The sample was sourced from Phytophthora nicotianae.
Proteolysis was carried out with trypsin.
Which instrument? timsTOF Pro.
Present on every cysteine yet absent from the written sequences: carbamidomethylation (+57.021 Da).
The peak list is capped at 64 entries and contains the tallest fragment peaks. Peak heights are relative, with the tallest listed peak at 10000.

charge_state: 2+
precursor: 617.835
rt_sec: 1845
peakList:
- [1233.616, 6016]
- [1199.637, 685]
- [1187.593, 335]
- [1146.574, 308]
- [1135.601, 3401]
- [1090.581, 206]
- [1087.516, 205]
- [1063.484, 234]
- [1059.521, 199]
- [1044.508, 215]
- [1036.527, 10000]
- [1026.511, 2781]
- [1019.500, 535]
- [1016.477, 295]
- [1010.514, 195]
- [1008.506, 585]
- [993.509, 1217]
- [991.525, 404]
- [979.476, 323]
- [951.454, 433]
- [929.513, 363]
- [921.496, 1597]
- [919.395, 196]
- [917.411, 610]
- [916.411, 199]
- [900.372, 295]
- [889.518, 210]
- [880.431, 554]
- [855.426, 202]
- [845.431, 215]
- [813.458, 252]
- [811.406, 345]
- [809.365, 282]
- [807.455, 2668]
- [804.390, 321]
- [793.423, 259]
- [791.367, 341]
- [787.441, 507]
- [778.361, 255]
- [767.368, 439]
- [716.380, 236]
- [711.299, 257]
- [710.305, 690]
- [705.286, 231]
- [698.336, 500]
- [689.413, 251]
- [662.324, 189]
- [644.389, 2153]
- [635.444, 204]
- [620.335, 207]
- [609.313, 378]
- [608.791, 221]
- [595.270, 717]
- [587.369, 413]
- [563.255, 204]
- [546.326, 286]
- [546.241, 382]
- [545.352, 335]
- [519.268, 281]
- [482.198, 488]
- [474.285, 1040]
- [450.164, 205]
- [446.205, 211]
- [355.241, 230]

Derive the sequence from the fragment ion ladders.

The precursor sits at m/z 617.835 with charge 2+, so the neutral mass is 1233.655 Da.

Stepping through the y ions from the C-terminus, beginning from water plus a proton (19.018):
y 474.285: +455.267 = an open gap
y 587.369: +113.084 = L/I
y 644.389: +57.020 = G
y 807.455: +163.066 = Y
y 921.496: +114.041 = N
y 1036.527: +115.031 = perhaps D
y 1135.601: +99.074 = V
MH+ exceeds the last y ion by 99.06, corresponding to V

Partial sequence: VV(115.031 Da)NYGL(455.267 Da). L is written for L/I.

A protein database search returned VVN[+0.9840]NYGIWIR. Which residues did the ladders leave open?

Gap 115.031 -> N[+0.9840] (115.027)
Gap 455.267 -> WIR (455.264)
The peptide's calculated mass is 1233.651 Da.

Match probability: 0.98
Peak annotations:
y8 1036.53
y9 1135.60
y6 807.46
y5 644.39
y7 921.50
y3 474.29
y8-NH3 1019.50
y4 587.37
int. N[+0.9840]NYG 450.16